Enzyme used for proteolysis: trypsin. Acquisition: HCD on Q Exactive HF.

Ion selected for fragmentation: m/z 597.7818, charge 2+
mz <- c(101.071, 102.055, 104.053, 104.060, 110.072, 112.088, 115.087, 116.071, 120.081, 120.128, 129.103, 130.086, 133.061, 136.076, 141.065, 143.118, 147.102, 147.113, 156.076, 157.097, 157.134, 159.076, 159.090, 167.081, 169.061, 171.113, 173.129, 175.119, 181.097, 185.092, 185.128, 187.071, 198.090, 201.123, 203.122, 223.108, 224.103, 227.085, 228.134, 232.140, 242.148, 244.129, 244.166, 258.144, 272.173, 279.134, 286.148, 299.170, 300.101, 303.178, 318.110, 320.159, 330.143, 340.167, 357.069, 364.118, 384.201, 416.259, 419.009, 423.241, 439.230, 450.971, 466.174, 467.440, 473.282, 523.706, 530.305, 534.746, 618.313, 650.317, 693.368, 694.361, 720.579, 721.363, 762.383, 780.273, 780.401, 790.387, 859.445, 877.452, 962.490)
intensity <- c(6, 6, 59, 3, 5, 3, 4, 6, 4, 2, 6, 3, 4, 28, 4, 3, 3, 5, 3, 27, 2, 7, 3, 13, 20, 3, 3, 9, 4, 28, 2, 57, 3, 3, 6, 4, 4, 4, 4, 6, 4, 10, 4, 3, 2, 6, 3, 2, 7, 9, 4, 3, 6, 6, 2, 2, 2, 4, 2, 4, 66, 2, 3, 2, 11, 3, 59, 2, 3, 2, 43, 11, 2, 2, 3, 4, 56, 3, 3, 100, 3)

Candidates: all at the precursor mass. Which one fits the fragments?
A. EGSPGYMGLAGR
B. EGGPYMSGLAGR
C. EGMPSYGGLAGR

Final answer: C, EGMPSYGGLAGR. Match counts for b and y ions: 7 for A, 6 for B and 12 for C.

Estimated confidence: near certain
Annotated peaks:
175.12,y(1)
232.14,y(2)
303.18,y(3)
416.26,y(4)
473.28,y(5)
530.31,y(6)
693.37,y(7)
780.40,y(8)
877.45,y(9)
439.23,y(9)(2+)
187.07,b(2)
318.11,b(3)
286.15,y(3)-NH3
762.38,y(8)-H2O
859.45,y(9)-H2O
169.06,b(2)-H2O
300.10,b(3)-H2O
102.06,a(1)
159.08,a(2)
143.12,int(GL-CO)
157.10,int(PS-CO)
157.13,int(LA-CO)
167.08,int(PS-H2O)
171.11,int(GL)
185.09,int(PS)
185.13,int(LA)
228.13,int(GGL)
242.15,int(GLA)
299.17,int(GGLA)
104.05,Imm-M
112.09,Imm-R-NH3
136.08,Imm-Y